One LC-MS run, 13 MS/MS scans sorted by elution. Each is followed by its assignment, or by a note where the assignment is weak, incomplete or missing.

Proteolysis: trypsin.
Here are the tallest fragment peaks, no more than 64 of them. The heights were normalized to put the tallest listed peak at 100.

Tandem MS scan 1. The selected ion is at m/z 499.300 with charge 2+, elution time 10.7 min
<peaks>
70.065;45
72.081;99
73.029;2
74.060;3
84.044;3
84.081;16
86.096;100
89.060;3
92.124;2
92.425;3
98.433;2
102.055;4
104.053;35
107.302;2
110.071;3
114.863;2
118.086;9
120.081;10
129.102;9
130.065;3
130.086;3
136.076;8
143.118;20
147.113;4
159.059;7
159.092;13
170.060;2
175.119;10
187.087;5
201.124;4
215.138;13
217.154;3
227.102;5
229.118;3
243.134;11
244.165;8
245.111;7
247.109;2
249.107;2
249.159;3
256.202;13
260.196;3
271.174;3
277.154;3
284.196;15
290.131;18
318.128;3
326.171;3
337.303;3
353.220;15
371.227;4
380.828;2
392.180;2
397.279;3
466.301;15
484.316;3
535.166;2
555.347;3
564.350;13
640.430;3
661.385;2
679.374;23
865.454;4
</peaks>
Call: (cam)-IISLAPEVV
Est. probability: 70%
Close rivals: none of these, probability 30%
Precursor neutral mass: 996.585 Da
Peak annotations:
<peaks>
70.065;45 [immonium P]
72.081;99 [immonium V]
73.029;2 [unknown]
74.060;3 [unknown]
84.044;3 [immonium E-H2O]
84.081;16 [unknown]
86.096;100 [immonium L/I]
89.060;3 [unknown]
92.124;2 [unknown]
92.425;3 [unknown]
98.433;2 [unknown]
102.055;4 [immonium E]
104.053;35 [unknown]
107.302;2 [unknown]
110.071;3 [unknown]
114.863;2 [unknown]
118.086;9 [y1]
120.081;10 [unknown]
129.102;9 [unknown]
130.065;3 [unknown]
130.086;3 [unknown]
136.076;8 [unknown]
143.118;20 [a1]
147.113;4 [unknown]
159.059;7 [unknown]
159.092;13 [unknown]
170.060;2 [unknown]
175.119;10 [unknown]
187.087;5 [unknown]
201.124;4 [IS internal]
215.138;13 [unknown]
217.154;3 [y2]
227.102;5 [PE internal]
229.118;3 [EV internal]
243.134;11 [unknown]
244.165;8 [unknown]
245.111;7 [unknown]
247.109;2 [unknown]
249.107;2 [unknown]
249.159;3 [unknown]
256.202;13 [a2]
260.196;3 [unknown]
271.174;3 [unknown]
277.154;3 [unknown]
284.196;15 [b2]
290.131;18 [unknown]
318.128;3 [unknown]
326.171;3 [PEV internal]
337.303;3 [unknown]
353.220;15 [b3-H2O]
371.227;4 [b3]
380.828;2 [unknown]
392.180;2 [unknown]
397.279;3 [unknown]
466.301;15 [b4-H2O]
484.316;3 [b4]
535.166;2 [unknown]
555.347;3 [b5]
564.350;13 [unknown]
640.430;3 [unknown]
661.385;2 [unknown]
679.374;23 [unknown]
865.454;4 [unknown]
</peaks>

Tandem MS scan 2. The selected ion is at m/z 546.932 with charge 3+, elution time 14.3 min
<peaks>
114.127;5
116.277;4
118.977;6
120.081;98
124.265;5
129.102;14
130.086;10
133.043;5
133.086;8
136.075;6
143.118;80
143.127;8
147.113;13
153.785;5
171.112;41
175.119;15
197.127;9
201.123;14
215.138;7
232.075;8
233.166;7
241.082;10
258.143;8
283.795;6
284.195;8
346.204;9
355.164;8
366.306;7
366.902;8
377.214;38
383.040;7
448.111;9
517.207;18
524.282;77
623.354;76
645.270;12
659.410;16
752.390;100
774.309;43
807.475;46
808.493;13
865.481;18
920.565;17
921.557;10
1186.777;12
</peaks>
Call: AC(cam)N(deam)GIQEIEVFTTR
Est. probability: 95%
Close rivals: n/a
Precursor neutral mass: 1637.774 Da
Peak annotations:
<peaks>
114.127;5 [unknown]
116.277;4 [unknown]
118.977;6 [unknown]
120.081;98 [immonium F]
124.265;5 [unknown]
129.102;14 [unknown]
130.086;10 [unknown]
133.043;5 [immonium C(cam)]
133.086;8 [unknown]
136.075;6 [unknown]
143.118;80 [GI-CO internal]
143.127;8 [unknown]
147.113;13 [unknown]
153.785;5 [unknown]
171.112;41 [GI internal]
175.119;15 [y1]
197.127;9 [unknown]
201.123;14 [unknown]
215.138;7 [unknown]
232.075;8 [b2]
233.166;7 [unknown]
241.082;10 [unknown]
258.143;8 [unknown]
283.795;6 [unknown]
284.195;8 [unknown]
346.204;9 [unknown]
355.164;8 [unknown]
366.306;7 [unknown]
366.902;8 [unknown]
377.214;38 [y3]
383.040;7 [unknown]
448.111;9 [unknown]
517.207;18 [b5]
524.282;77 [y4]
623.354;76 [y5]
645.270;12 [b6]
659.410;16 [unknown]
752.390;100 [y6]
774.309;43 [b7]
807.475;46 [unknown]
808.493;13 [unknown]
865.481;18 [y7]
920.565;17 [unknown]
921.557;10 [unknown]
1186.777;12 [unknown]
</peaks>

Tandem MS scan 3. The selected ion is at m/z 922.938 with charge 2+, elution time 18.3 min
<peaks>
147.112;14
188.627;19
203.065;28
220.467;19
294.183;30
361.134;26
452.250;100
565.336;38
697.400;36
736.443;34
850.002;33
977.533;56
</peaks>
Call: SDGTN(deam)GTSFGNAGLISAFK
Est. probability: 90%
Close rivals: n/a
Precursor neutral mass: 1843.861 Da
Peak annotations:
<peaks>
147.112;14 [y1]
188.627;19 [unknown]
203.065;28 [b2]
220.467;19 [unknown]
294.183;30 [y2]
361.134;26 [b4]
452.250;100 [y4]
565.336;38 [y5]
697.400;36 [unknown]
736.443;34 [unknown]
850.002;33 [unknown]
977.533;56 [y10]
</peaks>

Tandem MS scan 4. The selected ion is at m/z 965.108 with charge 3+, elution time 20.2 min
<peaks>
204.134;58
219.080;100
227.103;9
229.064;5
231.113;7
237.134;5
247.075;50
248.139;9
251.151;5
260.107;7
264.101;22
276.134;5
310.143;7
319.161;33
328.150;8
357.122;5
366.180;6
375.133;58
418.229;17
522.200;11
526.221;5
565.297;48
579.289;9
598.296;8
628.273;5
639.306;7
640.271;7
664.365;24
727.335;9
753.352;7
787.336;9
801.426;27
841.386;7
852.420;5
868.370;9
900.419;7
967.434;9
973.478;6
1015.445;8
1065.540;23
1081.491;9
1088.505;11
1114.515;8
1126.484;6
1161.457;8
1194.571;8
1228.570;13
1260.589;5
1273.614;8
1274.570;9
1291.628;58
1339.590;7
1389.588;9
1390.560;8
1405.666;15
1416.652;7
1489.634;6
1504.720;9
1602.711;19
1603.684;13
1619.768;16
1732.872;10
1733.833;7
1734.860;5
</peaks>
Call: DMQFNDTTAHIDVNPETYHVFVDGK
Est. probability: 75%
Close rivals: none of these, probability 25%
Precursor neutral mass: 2892.302 Da
Peak annotations:
<peaks>
204.134;58 [y2]
219.080;100 [a2]
227.103;9 [PE internal]
229.064;5 [b2-H2O]
231.113;7 [unknown]
237.134;5 [HV internal]
247.075;50 [b2]
248.139;9 [QF-CO internal]
251.151;5 [HI internal]
260.107;7 [MQ internal]
264.101;22 [unknown]
276.134;5 [QF internal]
310.143;7 [unknown]
319.161;33 [y3]
328.150;8 [PET internal]
357.122;5 [b3-H2O]
366.180;6 [HID internal]
375.133;58 [b3]
418.229;17 [y4]
522.200;11 [b4]
526.221;5 [unknown]
565.297;48 [y5]
579.289;9 [unknown]
598.296;8 [unknown]
628.273;5 [PETYH internal]
639.306;7 [unknown]
640.271;7 [unknown]
664.365;24 [y6]
727.335;9 [unknown]
753.352;7 [unknown]
787.336;9 [unknown]
801.426;27 [y7]
841.386;7 [unknown]
852.420;5 [unknown]
868.370;9 [unknown]
900.419;7 [unknown]
967.434;9 [unknown]
973.478;6 [unknown]
1015.445;8 [unknown]
1065.540;23 [y9]
1081.491;9 [unknown]
1088.505;11 [unknown]
1114.515;8 [unknown]
1126.484;6 [unknown]
1161.457;8 [b10]
1194.571;8 [y10]
1228.570;13 [unknown]
1260.589;5 [unknown]
1273.614;8 [y11-H2O]
1274.570;9 [unknown]
1291.628;58 [y11]
1339.590;7 [unknown]
1389.588;9 [b12]
1390.560;8 [unknown]
1405.666;15 [y12]
1416.652;7 [unknown]
1489.634;6 [unknown]
1504.720;9 [unknown]
1602.711;19 [unknown]
1603.684;13 [unknown]
1619.768;16 [y14]
1732.872;10 [y15]
1733.833;7 [unknown]
1734.860;5 [unknown]
</peaks>

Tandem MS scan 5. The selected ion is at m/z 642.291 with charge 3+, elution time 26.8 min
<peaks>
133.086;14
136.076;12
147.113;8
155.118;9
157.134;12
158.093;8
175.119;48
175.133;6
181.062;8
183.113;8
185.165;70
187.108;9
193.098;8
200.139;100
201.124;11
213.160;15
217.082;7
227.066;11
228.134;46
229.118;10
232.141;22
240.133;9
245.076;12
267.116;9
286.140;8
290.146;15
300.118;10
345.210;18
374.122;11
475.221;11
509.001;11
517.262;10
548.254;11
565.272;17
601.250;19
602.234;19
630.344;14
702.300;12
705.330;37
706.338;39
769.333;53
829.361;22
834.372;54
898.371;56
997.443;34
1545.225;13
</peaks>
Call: (cam)-GIEDELDVVEGM(ox)QFDR
Est. probability: 70%
Close rivals: none of these, probability 30%
Precursor neutral mass: 1923.851 Da
Peak annotations:
<peaks>
133.086;14 [unknown]
136.076;12 [unknown]
147.113;8 [unknown]
155.118;9 [unknown]
157.134;12 [unknown]
158.093;8 [y1-NH3]
175.119;48 [y1]
175.133;6 [unknown]
181.062;8 [unknown]
183.113;8 [unknown]
185.165;70 [unknown]
187.108;9 [unknown]
193.098;8 [unknown]
200.139;100 [a2]
201.124;11 [LD-CO internal]
213.160;15 [unknown]
217.082;7 [ED-CO internal]
227.066;11 [ED-H2O internal]
228.134;46 [b2]
229.118;10 [LD internal]
232.141;22 [unknown]
240.133;9 [unknown]
245.076;12 [ED internal]
267.116;9 [unknown]
286.140;8 [VEG internal]
290.146;15 [y2]
300.118;10 [unknown]
345.210;18 [unknown]
374.122;11 [EDE internal]
475.221;11 [unknown]
509.001;11 [unknown]
517.262;10 [unknown]
548.254;11 [y4-NH3]
565.272;17 [y4]
601.250;19 [b5]
602.234;19 [unknown]
630.344;14 [unknown]
702.300;12 [unknown]
705.330;37 [y6-CH4SO]
706.338;39 [unknown]
769.333;53 [y6]
829.361;22 [b7]
834.372;54 [y7-CH4SO]
898.371;56 [y7]
997.443;34 [y8]
1545.225;13 [unknown]
</peaks>

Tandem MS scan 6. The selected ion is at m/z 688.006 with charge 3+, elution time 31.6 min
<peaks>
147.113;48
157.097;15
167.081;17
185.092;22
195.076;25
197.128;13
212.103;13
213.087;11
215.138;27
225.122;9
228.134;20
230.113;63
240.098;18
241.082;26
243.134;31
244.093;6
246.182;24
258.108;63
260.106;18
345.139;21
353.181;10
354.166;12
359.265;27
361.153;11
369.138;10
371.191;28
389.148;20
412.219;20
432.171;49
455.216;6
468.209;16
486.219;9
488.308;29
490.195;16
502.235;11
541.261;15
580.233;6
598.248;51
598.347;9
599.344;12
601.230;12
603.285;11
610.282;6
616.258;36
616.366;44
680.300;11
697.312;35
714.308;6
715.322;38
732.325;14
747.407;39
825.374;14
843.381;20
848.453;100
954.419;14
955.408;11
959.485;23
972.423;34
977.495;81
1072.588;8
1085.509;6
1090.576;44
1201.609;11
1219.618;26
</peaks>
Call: TQDSPSVQELETMQELVK
Est. probability: 75%
Close rivals: none of these, probability 25%
Precursor neutral mass: 2060.996 Da
Peak annotations:
<peaks>
147.113;48 [y1]
157.097;15 [SP-CO internal]
167.081;17 [SP-H2O internal]
185.092;22 [SP internal]
195.076;25 [unknown]
197.128;13 [unknown]
212.103;13 [b2-H2O]
213.087;11 [b2-NH3]
215.138;27 [EL-CO internal]
225.122;9 [EL-H2O internal]
228.134;20 [VQ internal]
230.113;63 [b2]
240.098;18 [QE-H2O internal]
241.082;26 [unknown]
243.134;31 [EL internal]
244.093;6 [QD internal]
246.182;24 [y2]
258.108;63 [QE internal]
260.106;18 [MQ internal]
345.139;21 [b3]
353.181;10 [QEL-H2O internal]
354.166;12 [unknown]
359.265;27 [y3]
361.153;11 [TMQ internal]
369.138;10 [unknown]
371.191;28 [QEL internal]
389.148;20 [MQE internal]
412.219;20 [PSVQ internal]
432.171;49 [b4]
455.216;6 [unknown]
468.209;16 [unknown]
486.219;9 [unknown]
488.308;29 [y4]
490.195;16 [ETMQ internal]
502.235;11 [MQEL internal]
541.261;15 [PSVQE internal]
580.233;6 [unknown]
598.248;51 [b6-H2O]
598.347;9 [unknown]
599.344;12 [y5-NH3]
601.230;12 [unknown]
603.285;11 [unknown]
610.282;6 [unknown]
616.258;36 [b6]
616.366;44 [y5]
680.300;11 [unknown]
697.312;35 [b7-H2O]
714.308;6 [unknown]
715.322;38 [b7]
732.325;14 [unknown]
747.407;39 [y6]
825.374;14 [b8-H2O]
843.381;20 [b8]
848.453;100 [y7]
954.419;14 [b9-H2O]
955.408;11 [b9-NH3]
959.485;23 [y8-H2O]
972.423;34 [b9]
977.495;81 [y8]
1072.588;8 [unknown]
1085.509;6 [b10]
1090.576;44 [y9]
1201.609;11 [y10-H2O]
1219.618;26 [y10]
</peaks>

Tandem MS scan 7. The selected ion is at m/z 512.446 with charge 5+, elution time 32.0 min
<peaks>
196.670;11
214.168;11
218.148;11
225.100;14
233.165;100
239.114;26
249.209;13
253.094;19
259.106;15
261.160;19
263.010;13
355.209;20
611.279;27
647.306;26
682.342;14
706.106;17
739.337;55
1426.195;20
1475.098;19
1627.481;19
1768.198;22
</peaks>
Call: THSLDGAGLFLFDHAAEEYEHAK
Est. probability: 90%
Close rivals: n/a
Precursor neutral mass: 2557.194 Da
Peak annotations:
<peaks>
196.670;11 [unknown]
214.168;11 [unknown]
218.148;11 [y2]
225.100;14 [unknown]
233.165;100 [unknown]
239.114;26 [b2]
249.209;13 [unknown]
253.094;19 [unknown]
259.106;15 [unknown]
261.160;19 [unknown]
263.010;13 [unknown]
355.209;20 [y3]
611.279;27 [b6]
647.306;26 [unknown]
682.342;14 [unknown]
706.106;17 [unknown]
739.337;55 [b8]
1426.195;20 [unknown]
1475.098;19 [unknown]
1627.481;19 [unknown]
1768.198;22 [unknown]
</peaks>

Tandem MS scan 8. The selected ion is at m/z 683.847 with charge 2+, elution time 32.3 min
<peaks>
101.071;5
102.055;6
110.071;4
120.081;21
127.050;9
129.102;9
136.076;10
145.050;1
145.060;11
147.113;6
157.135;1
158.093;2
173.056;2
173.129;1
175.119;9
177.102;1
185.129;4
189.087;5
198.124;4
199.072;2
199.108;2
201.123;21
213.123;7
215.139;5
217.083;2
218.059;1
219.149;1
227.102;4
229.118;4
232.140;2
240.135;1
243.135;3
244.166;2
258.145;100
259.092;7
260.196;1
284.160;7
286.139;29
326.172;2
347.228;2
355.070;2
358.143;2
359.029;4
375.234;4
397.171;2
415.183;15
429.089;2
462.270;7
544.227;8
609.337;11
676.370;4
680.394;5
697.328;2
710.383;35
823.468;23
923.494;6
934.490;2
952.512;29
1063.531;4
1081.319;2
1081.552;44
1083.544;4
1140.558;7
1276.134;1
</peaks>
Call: (cam)-DLEEITFSSLR
Est. probability: 70%
Close rivals: D(cam)LEEITFSSLR, probability 15%
Precursor neutral mass: 1365.679 Da
Peak annotations (best match):
<peaks>
101.071;5 [unknown]
102.055;6 [immonium E]
110.071;4 [unknown]
120.081;21 [immonium F]
127.050;9 [unknown]
129.102;9 [unknown]
136.076;10 [unknown]
145.050;1 [unknown]
145.060;11 [a1]
147.113;6 [unknown]
157.135;1 [unknown]
158.093;2 [y1-NH3]
173.056;2 [b1]
173.129;1 [SL-CO internal]
175.119;9 [y1]
177.102;1 [unknown]
185.129;4 [unknown]
189.087;5 [unknown]
198.124;4 [unknown]
199.072;2 [unknown]
199.108;2 [unknown]
201.123;21 [SL internal]
213.123;7 [unknown]
215.139;5 [IT internal]
217.083;2 [unknown]
218.059;1 [unknown]
219.149;1 [unknown]
227.102;4 [unknown]
229.118;4 [unknown]
232.140;2 [unknown]
240.135;1 [unknown]
243.135;3 [LE internal]
244.166;2 [unknown]
258.145;100 [a2]
259.092;7 [EE internal]
260.196;1 [unknown]
284.160;7 [unknown]
286.139;29 [b2]
326.172;2 [unknown]
347.228;2 [unknown]
355.070;2 [unknown]
358.143;2 [unknown]
359.029;4 [unknown]
375.234;4 [y3]
397.171;2 [b3-H2O]
415.183;15 [b3]
429.089;2 [unknown]
462.270;7 [y4]
544.227;8 [b4]
609.337;11 [y5]
676.370;4 [unknown]
680.394;5 [unknown]
697.328;2 [unknown]
710.383;35 [y6]
823.468;23 [y7]
923.494;6 [unknown]
934.490;2 [y8-H2O]
952.512;29 [y8]
1063.531;4 [unknown]
1081.319;2 [unknown]
1081.552;44 [y9]
1083.544;4 [unknown]
1140.558;7 [unknown]
1276.134;1 [unknown]
</peaks>

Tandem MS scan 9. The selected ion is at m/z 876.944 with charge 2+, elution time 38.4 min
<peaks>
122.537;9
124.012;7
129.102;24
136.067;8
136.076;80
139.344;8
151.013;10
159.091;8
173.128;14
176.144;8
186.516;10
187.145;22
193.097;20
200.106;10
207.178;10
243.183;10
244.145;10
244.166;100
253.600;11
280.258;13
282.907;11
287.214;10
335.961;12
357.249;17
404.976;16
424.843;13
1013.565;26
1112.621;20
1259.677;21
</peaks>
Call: GSGYEFVNEISGGVIPK
Est. probability: 90%
Close rivals: n/a
Precursor neutral mass: 1751.873 Da
Peak annotations:
<peaks>
122.537;9 [unknown]
124.012;7 [unknown]
129.102;24 [y1-H2O]
136.067;8 [unknown]
136.076;80 [immonium Y]
139.344;8 [unknown]
151.013;10 [unknown]
159.091;8 [unknown]
173.128;14 [unknown]
176.144;8 [unknown]
186.516;10 [unknown]
187.145;22 [unknown]
193.097;20 [unknown]
200.106;10 [unknown]
207.178;10 [unknown]
243.183;10 [unknown]
244.145;10 [unknown]
244.166;100 [y2]
253.600;11 [unknown]
280.258;13 [unknown]
282.907;11 [unknown]
287.214;10 [unknown]
335.961;12 [unknown]
357.249;17 [y3]
404.976;16 [unknown]
424.843;13 [unknown]
1013.565;26 [y10]
1112.621;20 [y11]
1259.677;21 [y12]
</peaks>

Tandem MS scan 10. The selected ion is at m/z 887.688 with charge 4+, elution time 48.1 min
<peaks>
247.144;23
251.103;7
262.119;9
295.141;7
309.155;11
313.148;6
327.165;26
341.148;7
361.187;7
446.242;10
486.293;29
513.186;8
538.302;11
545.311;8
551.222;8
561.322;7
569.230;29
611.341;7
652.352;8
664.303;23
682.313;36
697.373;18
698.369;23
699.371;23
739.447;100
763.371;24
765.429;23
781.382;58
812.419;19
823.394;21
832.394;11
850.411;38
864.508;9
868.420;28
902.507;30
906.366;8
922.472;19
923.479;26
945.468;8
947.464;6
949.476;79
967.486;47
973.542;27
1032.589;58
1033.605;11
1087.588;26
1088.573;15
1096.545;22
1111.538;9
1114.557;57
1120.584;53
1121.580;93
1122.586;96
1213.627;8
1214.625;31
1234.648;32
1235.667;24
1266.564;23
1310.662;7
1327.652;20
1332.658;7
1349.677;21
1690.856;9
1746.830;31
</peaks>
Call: ENSHTIVSVFVNPTQFGPNEDFNAYPRPLEK isolated at M+1
Est. probability: 90%
Close rivals: ENSHTIVSVFVN(deam)PTQFGPNEDFNAYPRPLEK, probability 10%
Precursor neutral mass: 3546.723 Da (M+1 peak)
Peak annotations (best match):
<peaks>
247.144;23 [VF internal]
251.103;7 [unknown]
262.119;9 [FN internal]
295.141;7 [NPT-H2O internal]
309.155;11 [PTQ-H2O internal]
313.148;6 [NPT internal]
327.165;26 [PTQ internal]
341.148;7 [PNE internal]
361.187;7 [FVN internal]
446.242;10 [unknown]
486.293;29 [y4]
513.186;8 [unknown]
538.302;11 [unknown]
545.311;8 [unknown]
551.222;8 [b5-H2O]
561.322;7 [unknown]
569.230;29 [b5]
611.341;7 [unknown]
652.352;8 [unknown]
664.303;23 [b6-H2O]
682.313;36 [b6]
697.373;18 [unknown]
698.369;23 [unknown]
699.371;23 [unknown]
739.447;100 [y6]
763.371;24 [b14^2+]
765.429;23 [unknown]
781.382;58 [b7]
812.419;19 [unknown]
823.394;21 [unknown]
832.394;11 [unknown]
850.411;38 [b8-H2O]
864.508;9 [unknown]
868.420;28 [b8]
902.507;30 [y7]
906.366;8 [unknown]
922.472;19 [unknown]
923.479;26 [unknown]
945.468;8 [unknown]
947.464;6 [y16^2+]
949.476;79 [b9-H2O]
967.486;47 [b9]
973.542;27 [y8]
1032.589;58 [unknown]
1033.605;11 [unknown]
1087.588;26 [y9]
1088.573;15 [unknown]
1096.545;22 [b10-H2O]
1111.538;9 [unknown]
1114.557;57 [b10]
1120.584;53 [unknown]
1121.580;93 [unknown]
1122.586;96 [unknown]
1213.627;8 [b11]
1214.625;31 [b11 iso1]
1234.648;32 [y10]
1235.667;24 [unknown]
1266.564;23 [unknown]
1310.662;7 [b12-NH3]
1327.652;20 [b12]
1332.658;7 [y11-NH3]
1349.677;21 [y11]
1690.856;9 [unknown]
1746.830;31 [y15]
</peaks>

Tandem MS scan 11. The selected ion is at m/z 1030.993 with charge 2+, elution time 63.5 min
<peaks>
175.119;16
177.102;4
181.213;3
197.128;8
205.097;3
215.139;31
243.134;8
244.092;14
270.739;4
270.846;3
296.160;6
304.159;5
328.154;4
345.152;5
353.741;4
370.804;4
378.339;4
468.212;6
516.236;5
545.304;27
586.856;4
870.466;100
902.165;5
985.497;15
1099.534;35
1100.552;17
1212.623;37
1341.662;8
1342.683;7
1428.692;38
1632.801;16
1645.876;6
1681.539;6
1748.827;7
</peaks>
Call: EIAN(deam)GFSELNDPLDQLER
Est. probability: 90%
Close rivals: n/a
Precursor neutral mass: 2059.971 Da
Peak annotations:
<peaks>
175.119;16 [y1]
177.102;4 [GF-CO internal]
181.213;3 [unknown]
197.128;8 [unknown]
205.097;3 [GF internal]
215.139;31 [a2]
243.134;8 [b2]
244.092;14 [DQ internal]
270.739;4 [unknown]
270.846;3 [unknown]
296.160;6 [b3-H2O]
304.159;5 [y2]
328.154;4 [unknown]
345.152;5 [unknown]
353.741;4 [unknown]
370.804;4 [unknown]
378.339;4 [unknown]
468.212;6 [b5-H2O]
516.236;5 [unknown]
545.304;27 [y4]
586.856;4 [unknown]
870.466;100 [y7]
902.165;5 [unknown]
985.497;15 [y8]
1099.534;35 [y9]
1100.552;17 [unknown]
1212.623;37 [y10]
1341.662;8 [y11]
1342.683;7 [unknown]
1428.692;38 [y12]
1632.801;16 [y14]
1645.876;6 [unknown]
1681.539;6 [unknown]
1748.827;7 [unknown]
</peaks>

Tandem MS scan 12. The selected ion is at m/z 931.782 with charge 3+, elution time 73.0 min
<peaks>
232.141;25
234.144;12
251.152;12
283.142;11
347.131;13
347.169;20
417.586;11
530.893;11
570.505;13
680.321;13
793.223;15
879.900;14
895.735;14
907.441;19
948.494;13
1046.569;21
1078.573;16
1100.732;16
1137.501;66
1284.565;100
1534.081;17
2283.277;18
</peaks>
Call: NPHLLSSPTVYNSVFN(deam)DVQFWDGR
Est. probability: 85%
Close rivals: none of these, probability 15%
Precursor neutral mass: 2792.324 Da
Peak annotations:
<peaks>
232.141;25 [y2]
234.144;12 [unknown]
251.152;12 [HL internal]
283.142;11 [unknown]
347.131;13 [unknown]
347.169;20 [y3]
417.586;11 [unknown]
530.893;11 [unknown]
570.505;13 [unknown]
680.321;13 [y5]
793.223;15 [unknown]
879.900;14 [unknown]
895.735;14 [unknown]
907.441;19 [y7]
948.494;13 [unknown]
1046.569;21 [b10]
1078.573;16 [unknown]
1100.732;16 [unknown]
1137.501;66 [y9]
1284.565;100 [y10]
1534.081;17 [unknown]
2283.277;18 [unknown]
</peaks>

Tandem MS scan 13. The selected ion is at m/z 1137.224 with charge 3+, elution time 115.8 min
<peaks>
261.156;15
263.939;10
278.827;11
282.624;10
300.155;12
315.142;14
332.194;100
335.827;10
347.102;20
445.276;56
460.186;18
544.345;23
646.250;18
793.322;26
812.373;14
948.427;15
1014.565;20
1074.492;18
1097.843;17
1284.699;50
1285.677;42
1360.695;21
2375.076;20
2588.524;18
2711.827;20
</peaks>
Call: GELC(cam)GEFPLAIWQTGSGTQTNM(ox)NLNEVIANK isolated at M+1
Est. probability: 65%
Close rivals: GELC(cam)GEFPLAIW(ox)QTGSGTQTNMNLNEVIANK isolated at M+1, probability 20%; none of these, probability 15%
Precursor neutral mass: 3408.650 Da (M+1 peak)
Peak annotations (best match):
<peaks>
261.156;15 [y2]
263.939;10 [unknown]
278.827;11 [unknown]
282.624;10 [unknown]
300.155;12 [b3]
315.142;14 [unknown]
332.194;100 [y3]
335.827;10 [unknown]
347.102;20 [C(cam)GE internal]
445.276;56 [y4]
460.186;18 [b4]
544.345;23 [y5]
646.250;18 [b6]
793.322;26 [b7]
812.373;14 [unknown]
948.427;15 [unknown]
1014.565;20 [y9]
1074.492;18 [b10]
1097.843;17 [unknown]
1284.699;50 [unknown]
1285.677;42 [unknown]
1360.695;21 [unknown]
2375.076;20 [unknown]
2588.524;18 [unknown]
2711.827;20 [unknown]
</peaks>